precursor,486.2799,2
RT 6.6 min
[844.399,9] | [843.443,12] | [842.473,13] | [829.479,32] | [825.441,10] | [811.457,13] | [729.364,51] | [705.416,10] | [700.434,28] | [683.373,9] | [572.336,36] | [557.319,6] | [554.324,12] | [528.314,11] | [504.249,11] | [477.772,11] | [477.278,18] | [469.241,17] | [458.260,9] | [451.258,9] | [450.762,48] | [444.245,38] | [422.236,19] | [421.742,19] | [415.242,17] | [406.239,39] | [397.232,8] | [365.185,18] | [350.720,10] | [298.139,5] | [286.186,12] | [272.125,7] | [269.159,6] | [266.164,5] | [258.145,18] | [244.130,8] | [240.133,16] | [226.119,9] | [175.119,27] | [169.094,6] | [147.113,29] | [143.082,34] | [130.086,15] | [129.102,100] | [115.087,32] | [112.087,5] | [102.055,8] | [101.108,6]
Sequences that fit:
#1 AAEKKPAEK [99%]
Elemental formula: C42H74N12O14; Precursor error: +0.5 ppm; Bond coverage: 6 of 8; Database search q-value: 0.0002; Protein: RNA polymerase sigma factor SigA (sigA, B2UM02); Position in protein: 109-117; Species: Akkermansia muciniphila
Labelled peaks: 101.108: immonium K, 102.055: immonium E, 115.087: a2, 129.102: y1-H2O, 130.086: y1-NH3, 143.082: b2, 147.113: y1, 244.130: a3, 258.145: y2-H2O, 272.125: b3, 298.139: internal-PAE, 350.720: y6++, 406.239: y7-H2O++, 415.242: y7++, 444.245: y4, 450.762: y8++, 477.278: precursor-H2O++, 477.772: precursor-NH3++, 528.314: b5, 554.324: y5-H2O, 572.336: y5, 700.434: y6, 811.457: y7-H2O, 825.441: b8, 829.479: y7

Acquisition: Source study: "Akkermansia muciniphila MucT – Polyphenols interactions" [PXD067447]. Species of origin: Akkermansia muciniphila ATCC BAA-835. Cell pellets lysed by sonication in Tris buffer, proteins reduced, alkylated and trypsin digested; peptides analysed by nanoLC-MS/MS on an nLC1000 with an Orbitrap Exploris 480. Experimental condition: strain: MucT (ATCC BAA-835); material: cells; medium: basal medium; treatment: vehicle control; time: 21 h. Digestion protease: trypsin. Spectra were recorded on Orbitrap Exploris 480 using HCD fragmentation.